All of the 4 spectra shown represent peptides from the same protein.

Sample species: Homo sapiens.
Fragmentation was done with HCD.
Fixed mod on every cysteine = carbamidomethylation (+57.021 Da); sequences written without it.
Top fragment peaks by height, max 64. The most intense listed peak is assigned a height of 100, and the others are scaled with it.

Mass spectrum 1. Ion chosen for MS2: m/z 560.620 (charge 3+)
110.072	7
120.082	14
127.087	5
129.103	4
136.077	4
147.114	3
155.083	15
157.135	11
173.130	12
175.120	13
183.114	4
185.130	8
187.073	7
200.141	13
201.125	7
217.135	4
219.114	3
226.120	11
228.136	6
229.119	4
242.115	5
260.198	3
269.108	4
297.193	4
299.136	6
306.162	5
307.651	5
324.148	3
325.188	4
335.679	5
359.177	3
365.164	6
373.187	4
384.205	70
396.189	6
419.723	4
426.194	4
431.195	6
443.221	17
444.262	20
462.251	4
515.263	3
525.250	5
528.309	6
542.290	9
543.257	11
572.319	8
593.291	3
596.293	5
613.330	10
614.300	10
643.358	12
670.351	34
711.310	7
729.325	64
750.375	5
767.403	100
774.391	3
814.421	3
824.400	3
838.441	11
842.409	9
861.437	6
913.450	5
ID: PGSGPFADLAPGAVHMR
Estimated probability: 0.99
Could also be: none
Matched peaks:
110.072  immonium H
120.082  immonium F
127.087  a2
155.083  b2
157.135  int LA-CO
175.120  y1
185.130  int LA
187.073  int AD
201.125  int DL-CO
219.114  int FA
226.120  int APG
229.119  int DL
242.115  b3
269.108  int HM
299.136  b4
306.162  y2
325.188  int PGAV
335.679  y6++
373.187  int GPFA
384.205  y7++
396.189  b5
419.723  y8++
426.194  y3-NH3
431.195  int PFAD
443.221  y3
462.251  int PGAVH
515.263  a6
525.250  b6-H2O
542.290  y4
543.257  b6
593.291  int PGAVHM
613.330  y5
614.300  b7
670.351  y6
711.310  b8-H2O
729.325  b8
750.375  y7-NH3
767.403  y7
824.400  b9-H2O
838.441  y8
842.409  b9
913.450  b10
Another precursor seems to contribute: NLMAFATASMAQPATR [z=3] - b2 228.136, b3 359.177, y4 444.262, y5 572.319, y6 643.358

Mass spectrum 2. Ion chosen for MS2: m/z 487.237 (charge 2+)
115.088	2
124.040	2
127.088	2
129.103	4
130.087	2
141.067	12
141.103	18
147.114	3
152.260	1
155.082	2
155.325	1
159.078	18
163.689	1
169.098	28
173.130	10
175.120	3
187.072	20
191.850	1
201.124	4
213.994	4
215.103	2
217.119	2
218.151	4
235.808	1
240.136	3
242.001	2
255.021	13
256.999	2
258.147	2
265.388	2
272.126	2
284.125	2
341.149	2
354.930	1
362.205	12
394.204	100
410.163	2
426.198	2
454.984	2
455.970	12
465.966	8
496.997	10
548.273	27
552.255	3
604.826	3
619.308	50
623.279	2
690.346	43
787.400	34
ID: GEPAAGEGSAK
Estimated probability: 0.99
Could also be: none
Matched peaks:
129.103  y1-H2O
130.087  y1-NH3
141.103  int PA-CO
147.114  y1
159.078  a2
169.098  int PA
187.072  b2
201.124  y2-NH3
218.151  y2
240.136  int PAA
284.125  b3
362.205  y4
394.204  y9++
426.198  b5
548.273  y6
619.308  y7
690.346  y8
787.400  y9

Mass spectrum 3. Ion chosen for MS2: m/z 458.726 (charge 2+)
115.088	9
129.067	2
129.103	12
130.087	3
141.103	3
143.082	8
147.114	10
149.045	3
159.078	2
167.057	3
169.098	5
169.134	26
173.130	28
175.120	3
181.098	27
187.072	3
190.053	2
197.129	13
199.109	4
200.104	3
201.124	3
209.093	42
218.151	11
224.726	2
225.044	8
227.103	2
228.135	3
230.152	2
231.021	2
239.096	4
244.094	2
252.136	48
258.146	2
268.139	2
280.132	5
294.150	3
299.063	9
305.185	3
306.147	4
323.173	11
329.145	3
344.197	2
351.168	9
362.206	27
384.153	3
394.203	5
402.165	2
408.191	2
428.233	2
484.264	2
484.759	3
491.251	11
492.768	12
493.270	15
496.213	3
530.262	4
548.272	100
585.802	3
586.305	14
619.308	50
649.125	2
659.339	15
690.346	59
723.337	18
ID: EPAAGEGSAK
Estimated probability: 0.99
Could also be: none
Matched peaks:
115.088  int AA-CO
129.067  int AG
129.103  y1-H2O
130.087  y1-NH3
141.103  int PA-CO
143.082  int AA
147.114  y1
159.078  int SA
169.098  int PA
187.072  int GE
199.109  a2
200.104  int AAG
201.124  y2-NH3
209.093  b2-H2O
218.151  y2
227.103  b2
244.094  int GEG
280.132  b3-H2O
305.185  y3
344.197  y4-H2O
351.168  b4-H2O
362.206  y4
394.203  y9++
408.191  b5-H2O
491.251  y5
530.262  y6-H2O
548.272  y6
619.308  y7
690.346  y8

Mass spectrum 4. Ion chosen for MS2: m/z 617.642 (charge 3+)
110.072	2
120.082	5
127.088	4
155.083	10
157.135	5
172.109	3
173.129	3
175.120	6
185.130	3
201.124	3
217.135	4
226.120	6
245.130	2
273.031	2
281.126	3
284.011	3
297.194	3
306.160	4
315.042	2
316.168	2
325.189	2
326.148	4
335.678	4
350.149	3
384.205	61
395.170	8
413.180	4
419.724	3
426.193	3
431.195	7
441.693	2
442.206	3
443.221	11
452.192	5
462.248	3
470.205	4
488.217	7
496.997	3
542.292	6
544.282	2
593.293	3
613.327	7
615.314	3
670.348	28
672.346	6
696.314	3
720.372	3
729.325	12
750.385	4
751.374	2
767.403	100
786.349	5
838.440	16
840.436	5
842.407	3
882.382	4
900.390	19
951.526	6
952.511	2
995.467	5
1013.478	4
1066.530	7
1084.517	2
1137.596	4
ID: GGGPGSGPFADLAPGAVHMR
Estimated probability: 0.99
Could also be: none
Matched peaks:
110.072  immonium H
120.082  immonium F
127.088  int GP-CO
155.083  int GP
157.135  int LA-CO
175.120  y1
185.130  int LA
217.135  int PF-CO
226.120  int APG
245.130  int PF
306.160  y2
316.168  int PFA
325.189  int PGAV
326.148  b5
335.678  y6++
384.205  y7++
395.170  b6-H2O
413.180  b6
419.724  y8++
426.193  y3-NH3
431.195  int PFAD
442.206  a7
443.221  y3
452.192  b7-H2O
462.248  int PGAVH
470.205  b7
542.292  y4
544.282  int PFADL
593.293  int PGAVHM
613.327  y5
615.314  int PFADLA
670.348  y6
696.314  b9-H2O
767.403  y7
838.440  y8
882.382  b11-H2O
900.390  b11
951.526  y9
995.467  b12-H2O
1013.478  b12
1084.517  b13
1137.596  y11

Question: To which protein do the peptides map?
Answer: Ribonuclease P protein subunit p25 (RPP25, Q9BUL9).

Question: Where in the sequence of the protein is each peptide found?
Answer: GGGPGSGPFADLAPGAVHMR (20-39), PGSGPFADLAPGAVHMR (23-39), GEPAAGEGSAK (174-184), EPAAGEGSAK (175-184).

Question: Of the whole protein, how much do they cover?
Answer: That is 31 of 199 residues, so 16%.